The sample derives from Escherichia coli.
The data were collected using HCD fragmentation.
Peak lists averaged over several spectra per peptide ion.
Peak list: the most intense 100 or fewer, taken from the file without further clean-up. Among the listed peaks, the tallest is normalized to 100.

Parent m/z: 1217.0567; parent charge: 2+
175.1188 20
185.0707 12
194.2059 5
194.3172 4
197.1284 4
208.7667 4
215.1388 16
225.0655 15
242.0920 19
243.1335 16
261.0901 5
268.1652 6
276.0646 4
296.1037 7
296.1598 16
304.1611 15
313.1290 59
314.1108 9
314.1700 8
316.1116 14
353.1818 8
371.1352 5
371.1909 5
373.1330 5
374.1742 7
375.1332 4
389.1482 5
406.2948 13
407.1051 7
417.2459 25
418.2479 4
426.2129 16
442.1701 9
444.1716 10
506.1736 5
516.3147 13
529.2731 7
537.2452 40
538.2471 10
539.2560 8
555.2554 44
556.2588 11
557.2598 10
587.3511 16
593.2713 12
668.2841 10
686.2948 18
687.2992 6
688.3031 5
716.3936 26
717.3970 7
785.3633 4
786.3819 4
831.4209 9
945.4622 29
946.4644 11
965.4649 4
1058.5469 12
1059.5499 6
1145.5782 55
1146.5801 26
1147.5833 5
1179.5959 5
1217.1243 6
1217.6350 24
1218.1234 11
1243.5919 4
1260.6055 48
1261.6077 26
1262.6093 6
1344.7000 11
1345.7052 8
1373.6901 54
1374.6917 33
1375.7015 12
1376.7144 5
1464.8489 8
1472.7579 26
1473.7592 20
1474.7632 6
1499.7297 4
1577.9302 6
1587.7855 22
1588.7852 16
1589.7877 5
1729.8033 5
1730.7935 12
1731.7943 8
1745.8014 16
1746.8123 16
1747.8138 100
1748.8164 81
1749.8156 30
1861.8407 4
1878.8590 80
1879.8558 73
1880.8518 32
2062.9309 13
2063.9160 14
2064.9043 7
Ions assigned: 1747.8138 is y15, 1748.8164 is y15+i, 1878.8590 is y16, 1879.8558 is y16+i, 1145.5782 is y10, 1373.6901 is y12, 1260.6055 is y11, 555.2554 is b5, 537.2452 is b5-18, 1374.6917 is y12+i, 1880.8518 is y16+2i, 1749.8156 is y15+2i, 945.4622 is y8, 1261.6077 is y11+i, 1146.5801 is y10+i, 1472.7579 is y13, 716.3936 is y6, 417.2459 is y3, 1587.7855 is y14, 175.1188 is y1, 1473.7592 is y13+i, 686.2948 is b6, 1588.7852 is y14+i, 215.1388 is int. IE-28, 243.1335 is int. IE, 296.1598 is b3, 587.3511 is y5, 304.1611 is y2, 2063.9160 is y17-18+i, 316.1116 is int. DEA, 2062.9309 is y17-18, 516.3147 is y4, 1730.7935 is y15-17, 1058.5469 is y9, 1375.7015 is y12+2i, 946.4644 is y8+i, 556.2588 is b5+i, 538.2471 is b5-18+i, 668.2841 is b6-18, 831.4209 is y7, 353.1818 is b4, 1731.7943 is y15-17+i, 717.3970 is y6+i, 2064.9043 is y17-18+2i, 407.1051 is int. MC[Carbamidomethyl]D, 268.1652 is a3, 1474.7632 is y13+2i, 1059.5499 is y9+i, 687.2992 is b6+i, 1262.6093 is y11+2i, 1729.8033 is y15-18, 1147.5833 is y10+2i, 1589.7877 is y14+2i, 1376.7144 is y12+3i, 688.3031 is b6+2i, 506.1736 is int. MC[Carbamidomethyl]DV, 1861.8407 is y16-17, 375.1332 is int. C[Carbamidomethyl]DV, 418.2479 is y3+i, 197.1284 is a2, 276.0646 is int. C[Carbamidomethyl]D
Call: E[Glu->pyro-Glu]LAGW[Oxidation]MC[Carbamidomethyl]DVLDSINDEAVIER, probability 99%
Modified residues: cyclisation to pyroglutamate on E1, oxidation on W5 and carbamidomethylation on C7; Molecular formula: C103H161N27O37S2; Intensity explained: 76%; From protein: Serine hydroxymethyltransferase (glyA, P0A825); Species: Escherichia coli; Residues whose order the peaks leave open: E1-A3